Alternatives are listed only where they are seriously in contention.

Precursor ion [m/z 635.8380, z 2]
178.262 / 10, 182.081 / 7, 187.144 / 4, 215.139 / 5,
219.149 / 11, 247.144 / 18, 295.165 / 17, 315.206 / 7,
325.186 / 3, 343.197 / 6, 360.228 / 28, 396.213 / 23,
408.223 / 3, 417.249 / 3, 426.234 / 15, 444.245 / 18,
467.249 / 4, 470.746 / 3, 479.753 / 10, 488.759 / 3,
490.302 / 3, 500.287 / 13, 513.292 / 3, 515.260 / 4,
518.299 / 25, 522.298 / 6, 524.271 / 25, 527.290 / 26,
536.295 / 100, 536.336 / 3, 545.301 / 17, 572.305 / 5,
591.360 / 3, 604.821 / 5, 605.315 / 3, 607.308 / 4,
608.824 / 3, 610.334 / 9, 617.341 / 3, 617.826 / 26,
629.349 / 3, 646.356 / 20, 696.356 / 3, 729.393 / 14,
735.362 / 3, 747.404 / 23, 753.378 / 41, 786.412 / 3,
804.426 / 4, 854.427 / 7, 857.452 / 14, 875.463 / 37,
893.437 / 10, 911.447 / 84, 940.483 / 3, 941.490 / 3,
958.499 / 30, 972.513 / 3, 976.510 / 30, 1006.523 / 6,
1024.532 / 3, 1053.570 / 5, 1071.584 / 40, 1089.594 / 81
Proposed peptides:
- VFIGTGATGATLY	0.99
Modifications: none; Chemical formula: C59H91N13O18; Calculated mass: 1269.6605 Da; Bond coverage: 11 of 12; From protein: Cytochrome c oxidase subunit NDUFA4 (NDUFA4, O00483); Protein positions: 20-32; Taxon: Homo sapiens
Fragment annotation:
182.081,y1
187.144,int(TL-CO)
215.139,int(TL)
219.149,a2
247.144,b2
295.165,y2
343.197,int(GATL)
360.228,b3
396.213,y3
417.249,b4
467.249,y4
490.302,a5
500.287,b5-H2O
518.299,b5
524.271,y5
607.308,y6-H2O
646.356,b7
696.356,y7
729.393,b8-H2O
735.362,y8-H2O
747.404,b8
753.378,y8
786.412,b9-H2O
804.426,b9
854.427,y9
857.452,b10-H2O
875.463,b10
893.437,y10-H2O
911.447,y10
958.499,b11-H2O
976.510,b11
1006.523,y11-H2O
1024.532,y11
1071.584,b12-H2O
1089.594,b12

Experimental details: In terms of species, the sample is from Homo sapiens. Sample conditions: material: brain tumor tissue; clinical group: medulloblastoma; extract: HLA class I immunoprecipitation (W6/32). The peptides under study were measured in the absence of a protease digestion step. MS/MS on Orbitrap Fusion Lumos, fragmentation by CID.